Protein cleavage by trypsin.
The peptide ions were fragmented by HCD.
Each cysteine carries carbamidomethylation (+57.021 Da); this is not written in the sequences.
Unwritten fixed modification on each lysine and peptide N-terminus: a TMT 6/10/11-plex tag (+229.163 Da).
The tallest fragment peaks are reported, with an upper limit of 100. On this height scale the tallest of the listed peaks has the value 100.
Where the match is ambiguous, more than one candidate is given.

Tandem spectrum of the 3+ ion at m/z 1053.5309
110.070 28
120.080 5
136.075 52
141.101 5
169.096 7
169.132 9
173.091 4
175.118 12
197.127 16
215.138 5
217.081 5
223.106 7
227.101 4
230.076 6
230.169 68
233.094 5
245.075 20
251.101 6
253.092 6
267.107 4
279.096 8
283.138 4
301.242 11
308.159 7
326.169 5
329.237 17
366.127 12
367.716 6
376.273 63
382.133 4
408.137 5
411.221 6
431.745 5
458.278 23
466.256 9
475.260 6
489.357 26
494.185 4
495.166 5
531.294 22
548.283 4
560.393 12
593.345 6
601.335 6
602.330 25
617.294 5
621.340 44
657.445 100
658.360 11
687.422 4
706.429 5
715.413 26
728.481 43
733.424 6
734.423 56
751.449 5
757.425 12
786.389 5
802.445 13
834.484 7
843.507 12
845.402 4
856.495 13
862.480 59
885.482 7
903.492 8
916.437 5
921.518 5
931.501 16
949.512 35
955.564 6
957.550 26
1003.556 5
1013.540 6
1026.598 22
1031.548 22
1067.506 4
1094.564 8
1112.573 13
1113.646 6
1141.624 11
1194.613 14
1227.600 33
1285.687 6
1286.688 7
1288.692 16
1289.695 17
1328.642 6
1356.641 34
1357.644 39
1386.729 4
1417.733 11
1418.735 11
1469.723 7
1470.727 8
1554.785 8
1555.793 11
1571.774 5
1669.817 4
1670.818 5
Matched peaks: 376.273 y1 | 489.357 y2 | 560.393 y3 | 657.445 y4 | 728.481 y5 | 843.507 y6 | 957.550 y7 | 1113.646 y9 | 1285.687 y11 | 1386.729 y12 | 329.237 b1 | 458.278 b2 | 621.340 b3 | 734.423 b4 | 862.480 b5 | 949.512 b6 | 1112.573 b7 | 1227.600 b8 | 1356.641 b9 | 1469.723 b10 | 1571.774 y14-NH3 | 786.389 y14-NH3++ | 931.501 b6-H2O | 1094.564 b7-H2O | 301.242 a1 | 593.345 a3 | 706.429 a4 | 834.484 a5 | 921.518 a6 | 1328.642 a9 | 141.101 AP-CO internal | 169.096 AP internal | 173.091 TA internal | 197.127 IT-H2O internal | 215.138 IT internal | 217.081 DE-CO internal | 223.106 SY-CO internal | 230.076 ND internal | 233.094 MT internal | 245.075 DE internal | 251.101 SY internal | 279.096 YD internal | 366.127 SYD internal | 408.137 YDE internal | 494.185 QSYD internal | 495.166 SYDE internal | 136.075 Y immonium | 230.169 tag ion | 1286.688 y11 13C | 1357.644 b9 13C | 1470.727 b10 13C
Ranked matches:
1. VEYLQSYDEITAMTGDGVNDAPALK (99%)
Modifications: only the fixed ones; Chemical formula: C133[13C]8H222N30[15N]2O47S; Backbone bonds with an ion: 20 of 24; Observed mass: 3157.571 Da; Termini: one end was not made by the enzyme